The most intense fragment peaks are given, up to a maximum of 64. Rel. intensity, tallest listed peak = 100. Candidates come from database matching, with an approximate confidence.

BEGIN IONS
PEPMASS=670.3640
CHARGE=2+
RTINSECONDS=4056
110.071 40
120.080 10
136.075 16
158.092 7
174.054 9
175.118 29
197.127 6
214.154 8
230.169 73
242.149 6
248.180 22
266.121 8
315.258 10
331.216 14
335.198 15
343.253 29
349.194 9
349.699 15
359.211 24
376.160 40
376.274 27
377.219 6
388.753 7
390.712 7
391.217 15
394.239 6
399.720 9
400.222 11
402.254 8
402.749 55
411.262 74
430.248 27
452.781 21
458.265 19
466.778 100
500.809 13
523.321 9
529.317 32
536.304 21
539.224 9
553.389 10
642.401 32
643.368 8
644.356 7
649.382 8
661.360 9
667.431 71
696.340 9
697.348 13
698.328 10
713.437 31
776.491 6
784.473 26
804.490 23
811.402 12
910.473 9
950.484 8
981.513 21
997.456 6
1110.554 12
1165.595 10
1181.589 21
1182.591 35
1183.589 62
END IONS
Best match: (tmt)-EAVLAAYW(diox)R
Match probability: 0.90
Other possibilities: nothing close
Formula: C59[13C]4H95N14[15N]O17
Monoisotopic mass: 1338.7135 Da
Explained intensity: 33%
Bond coverage: 7 of 8
Neutral mass: 1338.713 Da
Residues whose order the peaks leave open: Y7-W8
Assignments: 175.12 is y(1) +R; 698.33 is y(5); 811.40 is y(6) +L; 910.47 is y(7) +V; 981.51 is y(8) +A; 359.21 is b(1) +(tmt)-E; 430.25 is b(2) +A; 529.32 is b(3) +V; 642.40 is b(4) +L; 713.44 is b(5) +A; 784.47 is b(6) +A; 1165.60 is b(8) +YW(diox); 158.09 is y(1)-NH3; 376.16 is y(2)-NH3; 539.22 is y(3)-NH3; 331.22 is a(1); 402.25 is a(2); 661.36 is p-H2O 2+; 136.08 is imm Y; 230.17 is whole tag

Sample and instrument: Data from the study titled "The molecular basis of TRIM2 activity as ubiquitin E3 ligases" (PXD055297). Organisms in this study: Homo sapiens and Mus musculus. The sample: method: TMT isobaric labelling, high pH reversed-phase fractionation, nanoLC-MS/MS DDA; fraction: fraction 3. Enzyme used for proteolysis: trypsin. Fragmentation type: HCD.